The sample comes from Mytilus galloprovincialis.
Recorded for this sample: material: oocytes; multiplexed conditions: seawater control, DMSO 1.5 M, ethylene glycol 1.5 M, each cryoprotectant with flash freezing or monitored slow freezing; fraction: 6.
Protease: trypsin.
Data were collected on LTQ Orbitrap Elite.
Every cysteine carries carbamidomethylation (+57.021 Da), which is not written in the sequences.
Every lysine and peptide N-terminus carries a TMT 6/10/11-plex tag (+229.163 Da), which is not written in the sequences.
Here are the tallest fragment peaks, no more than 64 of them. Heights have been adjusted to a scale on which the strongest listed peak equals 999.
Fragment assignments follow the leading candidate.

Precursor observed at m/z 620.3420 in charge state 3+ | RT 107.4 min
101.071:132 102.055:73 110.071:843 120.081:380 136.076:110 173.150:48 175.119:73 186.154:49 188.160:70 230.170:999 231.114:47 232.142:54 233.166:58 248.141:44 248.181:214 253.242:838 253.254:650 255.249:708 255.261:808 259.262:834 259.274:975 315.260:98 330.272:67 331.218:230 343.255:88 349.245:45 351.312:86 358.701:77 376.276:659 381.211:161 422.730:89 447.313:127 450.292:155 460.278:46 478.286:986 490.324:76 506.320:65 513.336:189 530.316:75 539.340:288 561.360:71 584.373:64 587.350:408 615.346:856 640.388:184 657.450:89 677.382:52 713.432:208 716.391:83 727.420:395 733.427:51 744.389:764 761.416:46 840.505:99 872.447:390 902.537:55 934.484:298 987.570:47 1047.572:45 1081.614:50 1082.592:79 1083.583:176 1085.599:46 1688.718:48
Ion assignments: 376.276 is y1, 539.340 is y2, 640.388 is y3, 727.420 is y4, 840.505 is y5, 987.570 is y6, 331.218 is b1, 478.286 is b2, 615.346 is b3, 744.389 is b4, 872.447 is b5, 460.278 is b2-H2O, 450.292 is a2, 587.350 is a3, 716.391 is a4, 101.071 is immonium Q, 102.055 is immonium E, 110.071 is immonium H, 120.081 is immonium F, 136.076 is immonium Y, 230.170 is intact tag
Peptide candidates: {"TFHEQFLSTYK": "99%"}
Theoretical neutral mass: 1858.0031 Da; Backbone bonds with an ion: 10 of 10; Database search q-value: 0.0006; Observed mass: 1858.004 Da; Stretches of unproven order: none